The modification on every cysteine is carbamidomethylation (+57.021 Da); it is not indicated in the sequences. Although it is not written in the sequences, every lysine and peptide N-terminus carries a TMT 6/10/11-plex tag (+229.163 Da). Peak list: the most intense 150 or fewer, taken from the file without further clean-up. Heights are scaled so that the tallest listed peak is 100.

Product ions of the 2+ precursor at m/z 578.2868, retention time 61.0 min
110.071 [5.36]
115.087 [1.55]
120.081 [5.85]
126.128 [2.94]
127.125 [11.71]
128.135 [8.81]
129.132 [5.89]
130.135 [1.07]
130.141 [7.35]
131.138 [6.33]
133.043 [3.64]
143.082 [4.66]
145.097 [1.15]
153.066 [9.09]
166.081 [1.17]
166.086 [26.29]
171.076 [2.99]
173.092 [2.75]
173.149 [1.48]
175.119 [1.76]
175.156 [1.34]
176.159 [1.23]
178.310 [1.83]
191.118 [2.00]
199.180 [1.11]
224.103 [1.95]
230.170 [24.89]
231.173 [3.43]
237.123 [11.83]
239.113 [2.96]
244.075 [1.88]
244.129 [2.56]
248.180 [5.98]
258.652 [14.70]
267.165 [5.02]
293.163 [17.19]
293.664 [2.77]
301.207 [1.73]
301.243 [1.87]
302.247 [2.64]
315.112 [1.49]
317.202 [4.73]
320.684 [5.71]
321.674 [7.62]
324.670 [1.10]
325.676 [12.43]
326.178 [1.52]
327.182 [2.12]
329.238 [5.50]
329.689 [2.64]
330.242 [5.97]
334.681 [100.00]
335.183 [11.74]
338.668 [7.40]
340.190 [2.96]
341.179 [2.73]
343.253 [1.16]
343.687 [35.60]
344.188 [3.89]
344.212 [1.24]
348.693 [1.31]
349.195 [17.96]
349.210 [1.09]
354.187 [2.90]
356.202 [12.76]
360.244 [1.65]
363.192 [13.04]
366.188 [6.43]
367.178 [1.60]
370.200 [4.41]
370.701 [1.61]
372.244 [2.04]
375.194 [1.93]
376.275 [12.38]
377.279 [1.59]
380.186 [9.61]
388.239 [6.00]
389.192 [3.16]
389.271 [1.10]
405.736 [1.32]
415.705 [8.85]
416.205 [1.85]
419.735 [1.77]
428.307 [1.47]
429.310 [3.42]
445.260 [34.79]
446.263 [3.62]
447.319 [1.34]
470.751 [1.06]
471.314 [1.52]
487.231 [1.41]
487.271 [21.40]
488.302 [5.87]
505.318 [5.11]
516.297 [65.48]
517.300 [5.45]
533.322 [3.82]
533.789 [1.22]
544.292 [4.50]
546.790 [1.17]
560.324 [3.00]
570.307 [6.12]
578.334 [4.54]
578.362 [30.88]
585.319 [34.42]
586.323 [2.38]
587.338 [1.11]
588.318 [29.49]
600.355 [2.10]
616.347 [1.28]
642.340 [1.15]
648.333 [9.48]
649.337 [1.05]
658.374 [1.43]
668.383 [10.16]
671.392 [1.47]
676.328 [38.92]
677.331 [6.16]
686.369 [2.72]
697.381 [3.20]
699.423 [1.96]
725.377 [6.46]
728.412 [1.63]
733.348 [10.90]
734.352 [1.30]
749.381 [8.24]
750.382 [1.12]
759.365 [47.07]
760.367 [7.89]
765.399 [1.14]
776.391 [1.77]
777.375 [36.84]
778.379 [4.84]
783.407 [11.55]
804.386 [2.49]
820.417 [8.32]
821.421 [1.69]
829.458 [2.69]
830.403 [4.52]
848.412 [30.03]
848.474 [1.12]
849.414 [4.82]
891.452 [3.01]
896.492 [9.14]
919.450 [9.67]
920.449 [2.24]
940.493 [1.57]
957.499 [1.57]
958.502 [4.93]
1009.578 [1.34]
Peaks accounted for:
  516.30 b4
  759.37 b6-H2O
  676.33 b5
  777.38 b6
  445.26 b3
  848.41 b7
  166.09 y1
  230.17 cleaved tag
  237.12 y2
  127.13 reporter ion
  919.45 b8
  648.33 a5
  128.14 reporter ion
  820.42 a7
  749.38 a6
  760.37 b6-H2O M+1
  130.14 reporter ion
  131.14 reporter ion
  677.33 b5 M+1
  388.24 b2
  129.13 reporter ion
  488.30 a4
  120.08 imm F
  517.30 b4 M+1
  778.38 b6 M+1
  849.41 b7 M+1
  317.20 b1
  830.40 b7-H2O
  133.04 imm C(cam)
  446.26 b3 M+1
  231.17 cleaved tag M+1
  891.45 a8
  126.13 reporter ion
  244.13 internal-TAA
  920.45 b8 M+1
  821.42 a7 M+1
  360.24 a2
  750.38 a6 M+1
  130.14 reporter ion
  649.34 a5 M+1
Rank 1: SAGACTAAAF
Est. probability: 99%
PTMs: only the fixed ones; Chemical formula: C46[13C]4H79N12[15N]O16S; Monoisotopic mass: 1154.5593 Da; Error: -0.2 ppm; Explained intensity: 42%; Backbone bonds with an ion: 9 of 9; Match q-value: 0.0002; From protein: Cytosol aminopeptidase (Lap3, Q9CPY7); Neutral mass: 1154.559 Da; Order not fixed by the main ion series: none

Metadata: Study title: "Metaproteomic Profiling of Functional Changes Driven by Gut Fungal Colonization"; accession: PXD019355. Sample from Mus musculus. The digestion used trypsin. Spectra were recorded on Orbitrap Fusion Lumos using HCD fragmentation.